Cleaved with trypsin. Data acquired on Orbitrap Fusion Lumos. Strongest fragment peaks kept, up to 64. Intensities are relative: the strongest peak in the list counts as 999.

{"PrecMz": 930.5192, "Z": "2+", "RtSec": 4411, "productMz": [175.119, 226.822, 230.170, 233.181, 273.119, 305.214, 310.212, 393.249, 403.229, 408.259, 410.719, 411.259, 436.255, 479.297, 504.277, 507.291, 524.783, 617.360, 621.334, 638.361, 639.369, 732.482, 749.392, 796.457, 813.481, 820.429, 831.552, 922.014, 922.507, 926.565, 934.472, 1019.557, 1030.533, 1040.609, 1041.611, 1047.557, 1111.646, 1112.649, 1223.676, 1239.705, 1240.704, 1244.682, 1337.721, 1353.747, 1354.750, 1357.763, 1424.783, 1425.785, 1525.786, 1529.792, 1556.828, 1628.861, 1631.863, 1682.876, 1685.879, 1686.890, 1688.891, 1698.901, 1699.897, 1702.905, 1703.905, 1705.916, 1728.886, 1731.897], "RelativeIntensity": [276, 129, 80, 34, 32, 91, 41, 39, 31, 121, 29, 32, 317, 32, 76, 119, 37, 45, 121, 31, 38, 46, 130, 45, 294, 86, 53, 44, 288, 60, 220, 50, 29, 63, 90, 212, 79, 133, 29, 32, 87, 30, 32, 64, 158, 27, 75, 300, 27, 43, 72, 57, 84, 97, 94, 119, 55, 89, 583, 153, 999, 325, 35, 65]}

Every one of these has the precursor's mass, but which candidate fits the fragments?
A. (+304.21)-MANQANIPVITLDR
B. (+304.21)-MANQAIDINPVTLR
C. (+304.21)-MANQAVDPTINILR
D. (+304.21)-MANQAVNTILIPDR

Answer: A

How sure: 0.99
Annotation: 175.119: y_1, 273.119: y_2-NH3, 305.214: intact tag, 310.212: IPV internal, 403.229: y_3, 408.259: a_1, 411.259: PVIT internal, 436.255: b_1, 479.297: a_2, 504.277: y_4, 507.291: b_2, 617.360: y_5, 621.334: b_3, 639.369: PVITLD internal, 749.392: b_4, 796.457: y_7-NH3, 813.481: y_7, 820.429: b_5, 922.014: parent-NH3++, 926.565: y_8, 934.472: b_6, 1019.557: a_7, 1030.533: b_7-NH3, 1040.609: y_9, 1047.557: b_7, 1111.646: y_10, 1239.705: y_11, 1353.747: y_12, 1424.783: y_13